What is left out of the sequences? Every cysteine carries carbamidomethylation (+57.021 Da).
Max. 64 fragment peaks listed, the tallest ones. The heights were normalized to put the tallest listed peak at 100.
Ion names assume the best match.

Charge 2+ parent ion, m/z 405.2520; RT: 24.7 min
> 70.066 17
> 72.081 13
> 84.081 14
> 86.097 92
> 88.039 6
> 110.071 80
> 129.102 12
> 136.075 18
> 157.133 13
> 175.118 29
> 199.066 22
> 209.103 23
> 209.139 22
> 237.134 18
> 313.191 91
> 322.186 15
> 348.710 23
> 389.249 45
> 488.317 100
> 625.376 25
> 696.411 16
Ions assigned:
175.118  y1 +R
389.249  y3 +TL
488.317  y4 +V
625.376  y5 +H
313.191  y5 2+
696.411  y6 +A
348.710  y6 2+
322.186  b3 +IAH
157.133  a2
209.103  internal-AH
209.139  internal-HV-CO
237.134  internal-HV
72.081  V immonium
86.097  L/I immonium
110.071  H immonium
Proposed peptide: IAHVTLR
P(correct): 99%
Formula: C36H64N12O9 | Mass error: -3.1 ppm | Share of listed intensity explained: 87% | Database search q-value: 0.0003 | Protein: Meprin A subunit (MEP1A, F1MSW0) | Residues: 390-396 | Species: Bos taurus

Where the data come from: The sample analysed here came from Bos taurus. Conditions of this sample: strain: TBL20 (BL20 infected with Theileria annulata Hissar); material: extracellular vesicles from culture supernatant; treatment: Theileria annulata infection; time: 12 hours conditioning; medium: RPMI with 20% EV-depleted fetal calf serum; extract: ultracentrifugation EV pellet, tryptic digest. The proteins underwent trypsin digestion. Spectra were acquired on Q Exactive.